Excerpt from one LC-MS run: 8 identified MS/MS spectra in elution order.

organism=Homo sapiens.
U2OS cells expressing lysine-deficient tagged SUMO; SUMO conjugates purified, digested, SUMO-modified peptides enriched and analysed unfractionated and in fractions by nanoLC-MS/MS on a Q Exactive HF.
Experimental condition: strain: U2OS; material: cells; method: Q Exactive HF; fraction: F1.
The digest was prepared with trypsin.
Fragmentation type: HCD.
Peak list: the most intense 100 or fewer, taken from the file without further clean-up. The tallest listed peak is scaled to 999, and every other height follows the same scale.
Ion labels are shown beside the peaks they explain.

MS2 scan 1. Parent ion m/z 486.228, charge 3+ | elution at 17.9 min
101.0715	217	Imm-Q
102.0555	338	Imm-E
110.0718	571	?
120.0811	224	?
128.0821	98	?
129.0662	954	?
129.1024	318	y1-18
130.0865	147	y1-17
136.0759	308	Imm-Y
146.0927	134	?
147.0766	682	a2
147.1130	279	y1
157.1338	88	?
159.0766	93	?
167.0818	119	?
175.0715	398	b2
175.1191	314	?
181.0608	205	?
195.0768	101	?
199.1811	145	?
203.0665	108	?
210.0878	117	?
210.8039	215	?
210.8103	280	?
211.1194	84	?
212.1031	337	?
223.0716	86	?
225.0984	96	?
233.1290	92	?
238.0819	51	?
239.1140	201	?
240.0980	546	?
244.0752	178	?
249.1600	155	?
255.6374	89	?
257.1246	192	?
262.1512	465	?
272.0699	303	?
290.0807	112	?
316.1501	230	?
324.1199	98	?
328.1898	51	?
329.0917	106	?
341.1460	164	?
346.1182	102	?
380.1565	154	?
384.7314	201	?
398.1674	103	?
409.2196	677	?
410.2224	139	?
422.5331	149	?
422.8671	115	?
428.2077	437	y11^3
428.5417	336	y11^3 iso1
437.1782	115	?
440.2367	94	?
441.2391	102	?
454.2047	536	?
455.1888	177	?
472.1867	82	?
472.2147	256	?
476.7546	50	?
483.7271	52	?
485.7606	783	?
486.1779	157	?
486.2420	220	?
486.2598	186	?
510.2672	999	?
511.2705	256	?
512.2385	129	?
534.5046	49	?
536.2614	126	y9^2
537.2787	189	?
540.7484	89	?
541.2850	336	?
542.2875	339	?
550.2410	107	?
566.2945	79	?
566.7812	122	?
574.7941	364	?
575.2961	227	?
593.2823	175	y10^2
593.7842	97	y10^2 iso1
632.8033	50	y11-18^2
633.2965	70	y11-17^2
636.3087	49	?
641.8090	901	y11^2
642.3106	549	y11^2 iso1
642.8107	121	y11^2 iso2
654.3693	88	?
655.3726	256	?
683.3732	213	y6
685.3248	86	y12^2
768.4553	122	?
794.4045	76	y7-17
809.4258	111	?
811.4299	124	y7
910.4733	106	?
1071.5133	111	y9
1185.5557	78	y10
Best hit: SSPNMEQGSTYKK
Estimated probability: 99%

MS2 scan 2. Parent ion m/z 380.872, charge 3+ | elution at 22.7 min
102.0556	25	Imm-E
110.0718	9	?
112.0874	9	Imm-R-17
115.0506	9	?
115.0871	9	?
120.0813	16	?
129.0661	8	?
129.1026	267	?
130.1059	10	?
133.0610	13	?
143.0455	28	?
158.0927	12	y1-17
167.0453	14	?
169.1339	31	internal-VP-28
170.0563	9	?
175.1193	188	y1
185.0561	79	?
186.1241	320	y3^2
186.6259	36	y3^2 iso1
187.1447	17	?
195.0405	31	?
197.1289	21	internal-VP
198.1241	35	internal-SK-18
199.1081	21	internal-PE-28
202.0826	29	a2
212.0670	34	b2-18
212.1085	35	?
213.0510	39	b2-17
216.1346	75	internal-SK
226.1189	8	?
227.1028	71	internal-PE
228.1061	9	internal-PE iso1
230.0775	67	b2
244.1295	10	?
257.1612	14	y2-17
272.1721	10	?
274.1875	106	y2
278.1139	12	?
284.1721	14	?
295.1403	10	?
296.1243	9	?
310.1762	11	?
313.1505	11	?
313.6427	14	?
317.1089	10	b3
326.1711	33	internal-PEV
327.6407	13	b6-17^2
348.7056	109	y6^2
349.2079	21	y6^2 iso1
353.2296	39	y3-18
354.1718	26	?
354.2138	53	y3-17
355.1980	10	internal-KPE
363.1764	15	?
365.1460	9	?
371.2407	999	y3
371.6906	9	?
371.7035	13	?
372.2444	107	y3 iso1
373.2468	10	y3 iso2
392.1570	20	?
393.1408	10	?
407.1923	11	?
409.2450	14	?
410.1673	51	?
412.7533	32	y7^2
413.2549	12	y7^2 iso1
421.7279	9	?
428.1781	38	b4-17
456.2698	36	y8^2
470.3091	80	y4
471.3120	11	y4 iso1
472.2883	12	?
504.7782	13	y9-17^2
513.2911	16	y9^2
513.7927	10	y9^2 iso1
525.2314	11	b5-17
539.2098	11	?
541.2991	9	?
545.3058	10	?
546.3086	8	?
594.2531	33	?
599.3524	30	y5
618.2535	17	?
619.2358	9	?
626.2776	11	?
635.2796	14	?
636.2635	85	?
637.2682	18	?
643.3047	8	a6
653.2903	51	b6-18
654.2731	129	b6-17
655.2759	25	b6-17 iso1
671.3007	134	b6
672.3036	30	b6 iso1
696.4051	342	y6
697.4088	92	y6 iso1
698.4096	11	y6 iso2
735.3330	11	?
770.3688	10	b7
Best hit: DNSKPEVPVR
Estimated probability: 99%

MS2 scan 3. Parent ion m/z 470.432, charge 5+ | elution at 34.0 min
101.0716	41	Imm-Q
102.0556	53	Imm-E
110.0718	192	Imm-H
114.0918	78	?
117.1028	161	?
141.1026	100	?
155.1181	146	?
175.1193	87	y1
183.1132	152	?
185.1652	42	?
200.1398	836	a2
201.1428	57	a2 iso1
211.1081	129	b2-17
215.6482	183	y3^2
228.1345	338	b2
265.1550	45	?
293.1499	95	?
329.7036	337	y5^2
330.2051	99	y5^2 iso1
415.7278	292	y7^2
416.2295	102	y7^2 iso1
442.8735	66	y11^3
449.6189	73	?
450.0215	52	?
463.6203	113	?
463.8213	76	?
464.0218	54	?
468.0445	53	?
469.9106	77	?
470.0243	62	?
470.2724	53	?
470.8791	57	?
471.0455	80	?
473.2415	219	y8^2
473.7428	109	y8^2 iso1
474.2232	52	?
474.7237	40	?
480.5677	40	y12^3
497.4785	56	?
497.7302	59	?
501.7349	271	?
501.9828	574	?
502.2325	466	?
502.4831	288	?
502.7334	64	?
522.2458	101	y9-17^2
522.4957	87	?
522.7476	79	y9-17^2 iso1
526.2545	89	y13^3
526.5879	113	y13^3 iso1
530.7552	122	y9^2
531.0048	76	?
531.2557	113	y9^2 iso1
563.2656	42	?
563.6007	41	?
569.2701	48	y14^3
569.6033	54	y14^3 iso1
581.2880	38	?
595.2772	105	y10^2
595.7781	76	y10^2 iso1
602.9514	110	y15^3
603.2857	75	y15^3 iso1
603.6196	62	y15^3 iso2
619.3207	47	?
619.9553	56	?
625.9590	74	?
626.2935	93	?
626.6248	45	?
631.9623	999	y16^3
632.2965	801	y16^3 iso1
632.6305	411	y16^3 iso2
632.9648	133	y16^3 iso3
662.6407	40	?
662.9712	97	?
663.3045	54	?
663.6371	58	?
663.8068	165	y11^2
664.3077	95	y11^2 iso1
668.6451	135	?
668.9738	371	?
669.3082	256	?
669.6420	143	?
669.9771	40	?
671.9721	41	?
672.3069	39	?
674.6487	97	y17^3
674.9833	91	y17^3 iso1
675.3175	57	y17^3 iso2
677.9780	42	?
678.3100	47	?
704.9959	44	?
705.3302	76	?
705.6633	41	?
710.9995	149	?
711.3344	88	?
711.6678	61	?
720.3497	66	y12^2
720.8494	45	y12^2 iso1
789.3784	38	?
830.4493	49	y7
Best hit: NIVQSTEHLHEDN[Deamidated]GDVEVRR
Estimated probability: 99%

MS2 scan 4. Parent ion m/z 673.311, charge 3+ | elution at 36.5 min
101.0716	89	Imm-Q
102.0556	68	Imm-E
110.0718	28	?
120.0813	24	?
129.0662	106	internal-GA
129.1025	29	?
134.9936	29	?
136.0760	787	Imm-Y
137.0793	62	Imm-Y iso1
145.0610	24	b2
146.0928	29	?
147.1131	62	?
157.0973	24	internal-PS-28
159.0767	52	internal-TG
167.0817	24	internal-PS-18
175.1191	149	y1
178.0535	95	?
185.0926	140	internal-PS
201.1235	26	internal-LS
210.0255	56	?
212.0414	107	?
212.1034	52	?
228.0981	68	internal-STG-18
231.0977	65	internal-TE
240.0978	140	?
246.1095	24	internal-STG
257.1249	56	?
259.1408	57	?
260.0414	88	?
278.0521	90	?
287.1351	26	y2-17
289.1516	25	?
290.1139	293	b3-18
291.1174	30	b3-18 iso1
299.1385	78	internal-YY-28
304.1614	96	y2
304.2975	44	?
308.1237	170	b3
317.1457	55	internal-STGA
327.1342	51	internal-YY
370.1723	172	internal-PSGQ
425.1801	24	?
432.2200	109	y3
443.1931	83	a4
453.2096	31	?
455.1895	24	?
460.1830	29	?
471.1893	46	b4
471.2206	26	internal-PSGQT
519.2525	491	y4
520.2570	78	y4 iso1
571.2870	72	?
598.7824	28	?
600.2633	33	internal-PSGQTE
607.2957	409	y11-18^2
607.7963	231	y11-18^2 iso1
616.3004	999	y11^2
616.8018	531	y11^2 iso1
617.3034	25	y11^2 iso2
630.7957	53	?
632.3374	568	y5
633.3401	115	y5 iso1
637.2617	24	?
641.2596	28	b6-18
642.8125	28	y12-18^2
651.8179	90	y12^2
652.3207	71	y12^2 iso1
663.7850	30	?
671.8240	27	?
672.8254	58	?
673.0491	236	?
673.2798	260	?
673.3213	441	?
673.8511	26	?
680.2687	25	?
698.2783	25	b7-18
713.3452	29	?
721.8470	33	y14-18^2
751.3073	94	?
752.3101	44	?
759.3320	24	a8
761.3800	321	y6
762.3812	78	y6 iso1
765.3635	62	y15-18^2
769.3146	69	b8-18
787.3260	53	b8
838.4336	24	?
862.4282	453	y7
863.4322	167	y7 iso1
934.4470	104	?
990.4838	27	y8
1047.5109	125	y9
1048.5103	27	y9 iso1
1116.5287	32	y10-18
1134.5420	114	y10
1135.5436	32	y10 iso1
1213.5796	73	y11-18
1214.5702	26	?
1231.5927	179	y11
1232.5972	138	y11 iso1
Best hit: GSYYSTGAPSGQTELSQER
Estimated probability: 99%

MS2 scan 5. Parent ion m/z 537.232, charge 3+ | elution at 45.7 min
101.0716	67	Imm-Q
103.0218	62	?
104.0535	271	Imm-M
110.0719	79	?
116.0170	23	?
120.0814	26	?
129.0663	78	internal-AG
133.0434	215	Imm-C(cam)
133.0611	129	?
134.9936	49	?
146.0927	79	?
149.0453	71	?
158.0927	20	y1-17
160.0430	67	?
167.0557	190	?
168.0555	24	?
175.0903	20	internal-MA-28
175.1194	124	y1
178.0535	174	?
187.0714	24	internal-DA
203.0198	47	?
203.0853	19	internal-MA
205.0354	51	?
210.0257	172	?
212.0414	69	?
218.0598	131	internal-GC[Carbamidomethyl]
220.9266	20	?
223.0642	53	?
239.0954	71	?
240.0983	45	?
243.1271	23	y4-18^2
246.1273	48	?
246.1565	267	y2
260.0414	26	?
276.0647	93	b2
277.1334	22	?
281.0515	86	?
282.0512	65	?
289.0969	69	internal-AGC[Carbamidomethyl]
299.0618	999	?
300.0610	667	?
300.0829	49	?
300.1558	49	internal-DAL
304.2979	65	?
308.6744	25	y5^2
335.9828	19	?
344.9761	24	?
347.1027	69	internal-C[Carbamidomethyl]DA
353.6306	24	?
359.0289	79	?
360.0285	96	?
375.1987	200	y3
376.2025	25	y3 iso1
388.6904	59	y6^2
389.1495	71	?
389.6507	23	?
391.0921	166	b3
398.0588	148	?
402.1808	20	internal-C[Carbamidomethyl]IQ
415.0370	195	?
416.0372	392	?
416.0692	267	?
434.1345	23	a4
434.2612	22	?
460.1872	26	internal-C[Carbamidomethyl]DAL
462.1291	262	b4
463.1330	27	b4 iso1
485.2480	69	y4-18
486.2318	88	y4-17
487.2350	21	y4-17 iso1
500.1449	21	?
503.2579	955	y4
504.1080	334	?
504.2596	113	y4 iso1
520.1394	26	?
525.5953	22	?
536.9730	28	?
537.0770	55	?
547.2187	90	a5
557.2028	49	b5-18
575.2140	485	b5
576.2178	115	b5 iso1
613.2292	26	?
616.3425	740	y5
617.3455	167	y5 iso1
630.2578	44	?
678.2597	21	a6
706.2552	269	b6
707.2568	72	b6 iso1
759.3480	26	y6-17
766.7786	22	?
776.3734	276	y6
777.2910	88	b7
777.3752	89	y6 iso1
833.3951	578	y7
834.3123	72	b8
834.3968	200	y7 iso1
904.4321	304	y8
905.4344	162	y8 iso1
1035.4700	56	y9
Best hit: DC[Carbamidomethyl]DALMAGC[Carbamidomethyl]IQEAR
Estimated probability: 99%

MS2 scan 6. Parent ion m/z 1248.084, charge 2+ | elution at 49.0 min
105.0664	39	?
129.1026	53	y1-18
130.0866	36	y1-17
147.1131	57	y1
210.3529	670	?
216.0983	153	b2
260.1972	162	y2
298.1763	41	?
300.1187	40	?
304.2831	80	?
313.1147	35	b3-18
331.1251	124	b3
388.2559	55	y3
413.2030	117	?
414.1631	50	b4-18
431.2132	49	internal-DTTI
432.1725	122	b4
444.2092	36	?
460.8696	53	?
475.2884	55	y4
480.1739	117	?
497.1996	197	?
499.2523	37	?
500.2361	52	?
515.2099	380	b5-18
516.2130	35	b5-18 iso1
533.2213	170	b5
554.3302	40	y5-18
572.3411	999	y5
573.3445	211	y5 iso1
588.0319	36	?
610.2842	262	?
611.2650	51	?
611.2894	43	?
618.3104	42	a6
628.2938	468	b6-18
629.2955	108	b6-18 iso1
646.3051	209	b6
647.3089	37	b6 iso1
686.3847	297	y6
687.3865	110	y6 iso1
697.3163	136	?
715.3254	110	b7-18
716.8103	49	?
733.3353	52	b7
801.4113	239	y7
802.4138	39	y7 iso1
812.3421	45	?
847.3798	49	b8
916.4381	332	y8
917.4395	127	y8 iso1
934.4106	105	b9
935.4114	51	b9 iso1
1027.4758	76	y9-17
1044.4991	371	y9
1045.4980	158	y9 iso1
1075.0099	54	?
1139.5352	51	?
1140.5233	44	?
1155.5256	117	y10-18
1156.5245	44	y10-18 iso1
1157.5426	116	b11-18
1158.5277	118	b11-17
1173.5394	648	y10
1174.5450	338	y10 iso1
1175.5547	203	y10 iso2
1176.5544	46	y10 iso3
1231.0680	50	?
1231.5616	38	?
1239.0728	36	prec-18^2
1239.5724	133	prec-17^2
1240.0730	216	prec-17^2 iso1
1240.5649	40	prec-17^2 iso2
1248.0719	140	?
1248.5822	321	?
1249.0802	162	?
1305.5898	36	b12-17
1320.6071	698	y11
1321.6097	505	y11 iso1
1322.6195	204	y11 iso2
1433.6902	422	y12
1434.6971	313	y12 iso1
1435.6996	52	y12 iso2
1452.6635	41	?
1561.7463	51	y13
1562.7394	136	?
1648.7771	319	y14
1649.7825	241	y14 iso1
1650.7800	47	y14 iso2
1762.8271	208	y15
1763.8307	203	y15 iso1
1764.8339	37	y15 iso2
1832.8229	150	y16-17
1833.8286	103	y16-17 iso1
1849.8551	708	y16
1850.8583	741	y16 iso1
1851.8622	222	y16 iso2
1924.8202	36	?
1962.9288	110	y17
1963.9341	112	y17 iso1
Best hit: SQDTTISNSQLFEQDDNPSQIK
Estimated probability: 99%

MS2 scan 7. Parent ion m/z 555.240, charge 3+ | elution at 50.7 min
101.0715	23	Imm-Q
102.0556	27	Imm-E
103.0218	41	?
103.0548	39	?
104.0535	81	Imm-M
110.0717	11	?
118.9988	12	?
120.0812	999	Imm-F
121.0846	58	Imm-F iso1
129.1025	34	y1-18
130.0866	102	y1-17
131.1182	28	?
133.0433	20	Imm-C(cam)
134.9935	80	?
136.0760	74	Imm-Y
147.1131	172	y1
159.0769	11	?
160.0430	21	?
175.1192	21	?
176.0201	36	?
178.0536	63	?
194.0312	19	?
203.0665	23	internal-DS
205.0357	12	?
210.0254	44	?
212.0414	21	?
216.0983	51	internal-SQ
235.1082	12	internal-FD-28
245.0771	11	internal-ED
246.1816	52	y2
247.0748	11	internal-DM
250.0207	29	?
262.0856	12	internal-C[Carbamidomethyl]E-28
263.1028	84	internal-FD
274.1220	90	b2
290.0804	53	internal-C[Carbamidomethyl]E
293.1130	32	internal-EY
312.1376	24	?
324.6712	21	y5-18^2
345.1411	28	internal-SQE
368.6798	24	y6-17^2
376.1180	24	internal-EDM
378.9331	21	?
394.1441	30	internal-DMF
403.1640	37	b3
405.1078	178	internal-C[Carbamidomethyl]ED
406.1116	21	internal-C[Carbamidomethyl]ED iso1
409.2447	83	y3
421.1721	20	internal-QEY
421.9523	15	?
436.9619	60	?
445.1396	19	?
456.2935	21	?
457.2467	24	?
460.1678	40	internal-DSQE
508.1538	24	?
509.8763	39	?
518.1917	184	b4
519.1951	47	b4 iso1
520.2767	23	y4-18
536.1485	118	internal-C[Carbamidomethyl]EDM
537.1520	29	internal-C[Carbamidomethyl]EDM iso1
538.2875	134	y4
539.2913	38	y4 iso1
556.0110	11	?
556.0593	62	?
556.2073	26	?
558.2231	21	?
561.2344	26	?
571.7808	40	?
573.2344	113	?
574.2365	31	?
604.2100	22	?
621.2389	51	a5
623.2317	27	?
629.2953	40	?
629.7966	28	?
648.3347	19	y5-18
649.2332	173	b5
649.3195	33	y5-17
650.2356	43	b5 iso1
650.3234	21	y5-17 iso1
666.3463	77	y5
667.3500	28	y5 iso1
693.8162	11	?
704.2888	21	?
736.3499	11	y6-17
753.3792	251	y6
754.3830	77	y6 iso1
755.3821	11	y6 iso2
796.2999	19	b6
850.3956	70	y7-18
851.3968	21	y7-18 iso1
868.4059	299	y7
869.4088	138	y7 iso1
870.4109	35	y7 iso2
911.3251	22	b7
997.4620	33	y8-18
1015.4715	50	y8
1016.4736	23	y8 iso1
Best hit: IC[Carbamidomethyl]EDMFDSQEYVK
Estimated probability: 99%

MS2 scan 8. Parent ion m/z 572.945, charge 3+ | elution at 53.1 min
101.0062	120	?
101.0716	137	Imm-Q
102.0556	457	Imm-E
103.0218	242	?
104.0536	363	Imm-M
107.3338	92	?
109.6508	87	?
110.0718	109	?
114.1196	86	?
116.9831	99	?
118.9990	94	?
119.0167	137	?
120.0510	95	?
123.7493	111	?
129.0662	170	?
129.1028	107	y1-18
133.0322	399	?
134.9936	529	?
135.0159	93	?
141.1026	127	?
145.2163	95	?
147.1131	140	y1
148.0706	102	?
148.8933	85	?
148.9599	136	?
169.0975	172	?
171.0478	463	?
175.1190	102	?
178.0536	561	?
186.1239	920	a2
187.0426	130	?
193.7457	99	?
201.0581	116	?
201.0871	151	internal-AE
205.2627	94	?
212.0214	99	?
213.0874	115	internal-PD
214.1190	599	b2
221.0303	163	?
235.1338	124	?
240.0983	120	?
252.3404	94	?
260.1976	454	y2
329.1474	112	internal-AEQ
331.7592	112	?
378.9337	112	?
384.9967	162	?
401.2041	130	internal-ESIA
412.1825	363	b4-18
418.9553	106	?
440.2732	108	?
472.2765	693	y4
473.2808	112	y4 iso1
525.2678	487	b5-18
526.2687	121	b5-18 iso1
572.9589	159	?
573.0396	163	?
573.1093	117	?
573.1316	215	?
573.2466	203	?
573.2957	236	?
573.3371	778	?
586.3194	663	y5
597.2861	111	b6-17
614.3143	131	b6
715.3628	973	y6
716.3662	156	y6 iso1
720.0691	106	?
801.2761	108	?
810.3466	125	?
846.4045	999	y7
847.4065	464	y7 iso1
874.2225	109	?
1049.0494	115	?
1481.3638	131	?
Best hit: NVESIAEQMENPDLK
Estimated probability: 99%